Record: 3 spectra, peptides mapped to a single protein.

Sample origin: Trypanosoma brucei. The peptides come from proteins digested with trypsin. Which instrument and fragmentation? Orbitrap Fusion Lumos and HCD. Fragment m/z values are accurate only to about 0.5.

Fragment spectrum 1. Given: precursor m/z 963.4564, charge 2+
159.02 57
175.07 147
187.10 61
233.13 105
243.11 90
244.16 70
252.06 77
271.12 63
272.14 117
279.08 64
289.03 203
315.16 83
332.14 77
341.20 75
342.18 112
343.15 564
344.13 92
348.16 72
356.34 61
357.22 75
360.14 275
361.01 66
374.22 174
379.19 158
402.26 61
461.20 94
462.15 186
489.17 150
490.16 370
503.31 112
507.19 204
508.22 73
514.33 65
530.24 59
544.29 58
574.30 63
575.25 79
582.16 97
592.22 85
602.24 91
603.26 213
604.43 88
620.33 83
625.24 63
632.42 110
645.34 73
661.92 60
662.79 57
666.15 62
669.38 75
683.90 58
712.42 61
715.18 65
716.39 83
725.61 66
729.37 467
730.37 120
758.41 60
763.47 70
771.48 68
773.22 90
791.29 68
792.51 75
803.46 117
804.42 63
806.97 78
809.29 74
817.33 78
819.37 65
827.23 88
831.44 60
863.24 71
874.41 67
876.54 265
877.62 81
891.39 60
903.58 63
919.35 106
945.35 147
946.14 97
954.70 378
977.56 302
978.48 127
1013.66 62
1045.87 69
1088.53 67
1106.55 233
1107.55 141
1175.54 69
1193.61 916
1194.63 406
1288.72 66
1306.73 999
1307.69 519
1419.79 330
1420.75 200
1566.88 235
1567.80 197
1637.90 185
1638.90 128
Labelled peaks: {"175.07": "y1", "271.12": "b2-H2O", "272.14": "b2-NH3", "289.03": "b2", "332.14": "a3", "342.18": "b3-H2O", "343.15": "b3-NH3", "356.34": "y3-H2O", "357.22": "y3-NH3", "360.14": "b3", "361.01": "b3 13C", "374.22": "y3", "489.17": "b4-H2O or y8++", "490.16": "b4-NH3", "503.31": "y4", "507.19": "b4", "508.22": "b4 13C", "602.24": "b5-H2O", "603.26": "b5-NH3", "604.43": "b5-NH3 13C", "620.33": "b5", "632.42": "y5", "712.42": "y6-NH3", "716.39": "b6-NH3", "729.37": "y6", "730.37": "y6 13C", "792.51": "a7", "803.46": "b7-NH3", "804.42": "b7-NH3 13C", "819.37": "y14++", "876.54": "y7", "877.62": "y7 13C", "954.70": "precursor-H2O++", "977.56": "y8", "978.48": "y8 13C", "1088.53": "y9-H2O", "1106.55": "y9", "1107.55": "y9 13C", "1175.54": "y10-H2O", "1193.61": "y10", "1194.63": "y10 13C", "1288.72": "y11-H2O", "1306.73": "y11", "1307.69": "y11 13C", "1419.79": "y12", "1420.75": "y12 13C", "1566.88": "y13", "1567.80": "y13 13C", "1637.90": "y14", "1638.90": "y14 13C"}
Putative IDs:
1. QC[Carbamidomethyl]AFILSETFPEEAQR (99%)

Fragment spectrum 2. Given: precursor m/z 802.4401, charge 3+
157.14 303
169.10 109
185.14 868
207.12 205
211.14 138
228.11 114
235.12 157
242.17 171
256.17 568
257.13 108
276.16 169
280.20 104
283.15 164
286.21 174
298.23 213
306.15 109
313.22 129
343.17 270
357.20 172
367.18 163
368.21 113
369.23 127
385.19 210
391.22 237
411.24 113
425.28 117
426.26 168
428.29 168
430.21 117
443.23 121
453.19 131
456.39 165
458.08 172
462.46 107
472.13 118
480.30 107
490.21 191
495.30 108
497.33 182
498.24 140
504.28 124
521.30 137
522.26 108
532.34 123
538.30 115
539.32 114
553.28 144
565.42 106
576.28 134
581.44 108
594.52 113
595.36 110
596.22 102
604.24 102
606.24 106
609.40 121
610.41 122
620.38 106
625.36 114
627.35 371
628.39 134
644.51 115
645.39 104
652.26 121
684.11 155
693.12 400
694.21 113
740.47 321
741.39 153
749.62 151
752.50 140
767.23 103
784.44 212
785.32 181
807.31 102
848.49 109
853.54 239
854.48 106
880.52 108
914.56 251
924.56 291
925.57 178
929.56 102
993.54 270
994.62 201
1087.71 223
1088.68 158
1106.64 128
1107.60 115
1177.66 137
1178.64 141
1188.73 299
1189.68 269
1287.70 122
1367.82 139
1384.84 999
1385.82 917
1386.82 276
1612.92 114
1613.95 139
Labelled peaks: {"157.14": "a2", "185.14": "b2", "228.11": "a3", "256.17": "b3", "385.19": "y3", "495.30": "y4-H2O", "538.30": "a5 or y14+++", "609.40": "b12++ or y5-H2O", "627.35": "y5", "628.39": "y5 13C", "644.51": "y11++", "693.12": "y12++", "740.47": "y6", "749.62": "y13++", "807.31": "y14++", "853.54": "y7", "854.48": "y7 13C", "880.52": "a9", "924.56": "y8", "925.57": "y8 13C", "1087.71": "y9", "1088.68": "y9 13C", "1188.73": "y10", "1189.68": "y10 13C", "1287.70": "y11", "1367.82": "y12-NH3", "1384.84": "y12", "1385.82": "y12 13C", "1612.92": "y14", "1613.95": "y14 13C"}
Putative IDs:
1. LAAYFGAVDLPVTYALINQHTK (90%)

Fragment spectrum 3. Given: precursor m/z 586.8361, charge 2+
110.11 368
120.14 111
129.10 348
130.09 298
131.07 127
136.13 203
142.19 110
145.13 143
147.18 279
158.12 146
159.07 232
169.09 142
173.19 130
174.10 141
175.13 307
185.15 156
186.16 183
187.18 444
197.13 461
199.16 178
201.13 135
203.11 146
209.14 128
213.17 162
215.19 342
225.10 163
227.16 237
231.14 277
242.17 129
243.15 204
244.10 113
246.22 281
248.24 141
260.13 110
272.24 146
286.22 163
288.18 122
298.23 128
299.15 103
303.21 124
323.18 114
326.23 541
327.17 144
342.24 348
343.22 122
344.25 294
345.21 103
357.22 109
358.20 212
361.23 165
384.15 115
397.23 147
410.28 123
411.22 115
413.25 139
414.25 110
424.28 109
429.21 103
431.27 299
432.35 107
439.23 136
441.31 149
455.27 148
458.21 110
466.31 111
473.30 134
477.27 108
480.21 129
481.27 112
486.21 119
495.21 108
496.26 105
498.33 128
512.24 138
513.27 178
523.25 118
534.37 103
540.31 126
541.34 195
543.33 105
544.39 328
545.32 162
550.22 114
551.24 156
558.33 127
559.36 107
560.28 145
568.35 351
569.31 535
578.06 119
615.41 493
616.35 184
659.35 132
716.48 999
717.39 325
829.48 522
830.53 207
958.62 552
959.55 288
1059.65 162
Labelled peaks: {"158.12": "y1-NH3", "175.13": "y1", "187.18": "a2", "197.13": "b2-H2O", "215.19": "b2", "286.22": "y2-NH3", "303.21": "y2", "326.23": "b3-H2O", "344.25": "b3", "413.25": "y3-H2O", "431.27": "y3", "432.35": "y3 13C", "439.23": "b4-H2O", "540.31": "b5-H2O", "544.39": "y4", "558.33": "b5", "578.06": "precursor-H2O++", "615.41": "y5", "616.35": "y5 13C", "716.48": "y6", "717.39": "y6 13C", "829.48": "y7", "830.53": "y7 13C", "958.62": "y8", "959.55": "y8 13C", "1059.65": "y9"}
Putative IDs:
1. LTELTALQQR (99%)

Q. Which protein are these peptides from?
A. Mitochondrial RNA binding protein (Tb11.01.8620, Q381A0).

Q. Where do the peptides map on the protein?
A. LTELTALQQR (158-167), LAAYFGAVDLPVTYALINQHTK (207-228), QCAFILSETFPEEAQR (315-330).

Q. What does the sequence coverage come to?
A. Coverage: 48 of 592 residues, 8%.